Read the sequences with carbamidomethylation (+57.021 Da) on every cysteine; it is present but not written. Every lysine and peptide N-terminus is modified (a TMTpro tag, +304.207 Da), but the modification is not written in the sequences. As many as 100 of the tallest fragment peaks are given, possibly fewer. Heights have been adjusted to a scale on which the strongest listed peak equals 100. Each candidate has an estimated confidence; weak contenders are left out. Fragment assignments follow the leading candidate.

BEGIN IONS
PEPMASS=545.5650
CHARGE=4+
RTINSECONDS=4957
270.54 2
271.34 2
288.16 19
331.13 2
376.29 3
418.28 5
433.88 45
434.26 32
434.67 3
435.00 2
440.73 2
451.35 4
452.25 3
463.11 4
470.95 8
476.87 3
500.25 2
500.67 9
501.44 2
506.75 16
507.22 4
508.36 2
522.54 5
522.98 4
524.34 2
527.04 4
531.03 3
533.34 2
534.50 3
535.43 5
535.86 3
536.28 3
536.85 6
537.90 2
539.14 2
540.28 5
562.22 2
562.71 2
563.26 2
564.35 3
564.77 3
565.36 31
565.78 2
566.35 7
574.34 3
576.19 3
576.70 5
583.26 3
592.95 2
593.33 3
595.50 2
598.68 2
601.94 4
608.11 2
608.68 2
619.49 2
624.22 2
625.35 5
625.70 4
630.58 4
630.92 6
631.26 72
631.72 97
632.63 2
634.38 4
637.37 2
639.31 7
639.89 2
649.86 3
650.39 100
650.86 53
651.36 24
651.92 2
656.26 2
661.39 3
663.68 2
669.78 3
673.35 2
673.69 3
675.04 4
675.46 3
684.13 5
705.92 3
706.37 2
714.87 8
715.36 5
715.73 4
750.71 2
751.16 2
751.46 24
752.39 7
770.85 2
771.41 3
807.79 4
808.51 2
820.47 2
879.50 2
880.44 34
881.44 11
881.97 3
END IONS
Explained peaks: y2 +IR = 288.16 | y4 +HD = 540.28 | y5 +V = 639.31 | y8++ +PMK = 650.39 | y8+++ = 433.88 | b1 +L = 418.28 | b2 +F = 565.36 | b3 +W = 751.46 | b4 +E = 880.44 | b10+++ = 631.72 | b3 13C = 752.39
First choice: LFWEPMKVHDIR
P(correct): 0.99
PTMs: only the fixed ones; Monoisotopic mass: 2178.2269 Da; Precursor error: +1.8 ppm; Matched intensity: 44%; Bond coverage: 7 of 11; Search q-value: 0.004; Neutral mass: 2178.231 Da; Order taken from the database: P5-K7, H9-D10, I11-R12

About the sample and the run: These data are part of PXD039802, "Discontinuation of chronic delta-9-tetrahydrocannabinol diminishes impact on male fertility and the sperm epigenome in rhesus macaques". The origin of the sample is Macaca mulatta. Experimental condition: run type: fraction series; material: seminal fluid; mixed conditions: pre-THC, moderate THC, heavy THC and post-discontinuation samples plus pooled reference. Digestion enzyme: trypsin. Instrument = Orbitrap Fusion. The fragment scans are low resolution (about ±0.5 m/z).